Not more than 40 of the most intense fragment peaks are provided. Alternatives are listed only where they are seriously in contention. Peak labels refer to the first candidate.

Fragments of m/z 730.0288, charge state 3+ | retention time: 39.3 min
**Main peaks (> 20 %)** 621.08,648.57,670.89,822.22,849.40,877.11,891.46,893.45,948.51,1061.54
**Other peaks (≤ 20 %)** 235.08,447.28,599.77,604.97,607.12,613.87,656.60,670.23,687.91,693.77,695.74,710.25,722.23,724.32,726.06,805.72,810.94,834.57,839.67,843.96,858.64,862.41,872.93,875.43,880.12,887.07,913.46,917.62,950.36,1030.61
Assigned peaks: 849.40 = y7, 948.51 = y8 +V, 1061.54 = y9 +L, 599.77 = y10²⁺ +H, 648.57 = y11²⁺ +P, 834.57 = y14²⁺ +KED, 913.46 = y16²⁺ +GT, 1030.61 = y18²⁺ +YA, 893.45 = b8, 621.08 = b11²⁺ +PHL, 670.23 = b12²⁺ +V, 875.43 = b8-H2O, 447.28 = b8²⁺ or b12³⁺, 724.32 = prec-H2O³⁺
Proposed sequence: KYAGTKEDPHLVPSTEEMR
Confidence in the match: 99%
Other possibilities: none
Error: +0.7 ppm; Share of listed intensity explained: 55%; Neutral mass: 2187.065 Da; Residues the ladder does not order: Y2-A3, G4-T5, K6-D8, P13-R19

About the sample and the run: Source organism: Pogona vitticeps. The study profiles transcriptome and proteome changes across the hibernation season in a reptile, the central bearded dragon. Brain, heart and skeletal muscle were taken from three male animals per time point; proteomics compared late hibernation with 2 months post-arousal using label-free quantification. Tissue homogenized in RIPA buffer with protease inhibitors, trypsin digestion, nanoLC C18 60 min gradient, Orbitrap Fusion Lumos positive DDA, HCD with ion-trap MS2, label-free quantification, Mascot search. Protease used: trypsin. These spectra were measured on Orbitrap Fusion Lumos. MS2 resolution: low (0.5 m/z tolerance).